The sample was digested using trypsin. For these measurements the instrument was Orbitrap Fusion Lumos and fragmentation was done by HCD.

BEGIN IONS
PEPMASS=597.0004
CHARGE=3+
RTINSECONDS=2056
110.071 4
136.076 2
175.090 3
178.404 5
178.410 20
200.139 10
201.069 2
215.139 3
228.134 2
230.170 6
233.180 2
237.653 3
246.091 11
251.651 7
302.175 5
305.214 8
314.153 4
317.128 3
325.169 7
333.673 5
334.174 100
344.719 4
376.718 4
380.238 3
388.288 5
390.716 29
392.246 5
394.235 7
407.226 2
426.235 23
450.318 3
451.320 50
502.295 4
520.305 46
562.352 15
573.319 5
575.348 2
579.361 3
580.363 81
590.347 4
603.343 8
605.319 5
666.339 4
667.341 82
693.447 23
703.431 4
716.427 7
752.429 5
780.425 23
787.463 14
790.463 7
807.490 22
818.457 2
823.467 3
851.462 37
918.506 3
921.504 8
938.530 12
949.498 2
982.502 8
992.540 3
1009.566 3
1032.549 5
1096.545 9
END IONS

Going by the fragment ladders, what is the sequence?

The precursor is at m/z 597.0004, its charge is 3+, and its neutral mass is 1787.979 Da.

The y ions, taken from the C-terminus, build up from water plus a proton (19.018):
y1 451.320: +432.302 = K(+304.21)
y2 580.363: +129.043 = E
y3 693.447: +113.084 = L/I
y4 807.490: +114.043 = N
y5 938.530: +131.040 = M
y6 1009.566: +71.036 = A
MH+ - last y ion: 779.42 = an unread stretch

Here is the b series, read from the N-terminus and starting from a proton (1.007):
b1 392.246: +391.239 = S with the terminal +304.21
b2 520.305: +128.059 = Q
b3 667.341: +147.036 = M(+15.99)
b4 780.425: +113.084 = L/I
b5 851.462: +71.037 = A
b6 982.502: +131.040 = M
b7 1096.545: +114.043 = N
From the final b ion to the whole peptide (MH+ minus water): 674.43 = an unread stretch

The peptide [TMTpro]-SQM[Oxidation]LAMNIEK[TMTpro] is the match, with a theoretical mass of 1787.977 Da. Caveat: nothing in these steps tells L from I.

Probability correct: 0.99
Assigned peaks: 200.139 is int. NI-CO; 228.134 is int. NI; 246.091 is int. MN; 305.214 is whole tag; 317.128 is int. AMN; 392.246 is b1; 451.320 is y1; 502.295 is b2-H2O; 520.305 is b2; 562.352 is y2-H2O; 580.363 is y2; 603.343 is b3-CH4SO; 667.341 is b3; 693.447 is y3; 716.427 is b4-CH4SO; 752.429 is a4; 780.425 is b4; 787.463 is b5-CH4SO; 790.463 is y4-NH3; 807.490 is y4; 823.467 is a5; 851.462 is b5; 918.506 is b6-CH4SO; 921.504 is y5-NH3; 938.530 is y5; 982.502 is b6; 992.540 is y6-NH3; 1009.566 is y6; 1032.549 is b7-CH4SO; 1096.545 is b7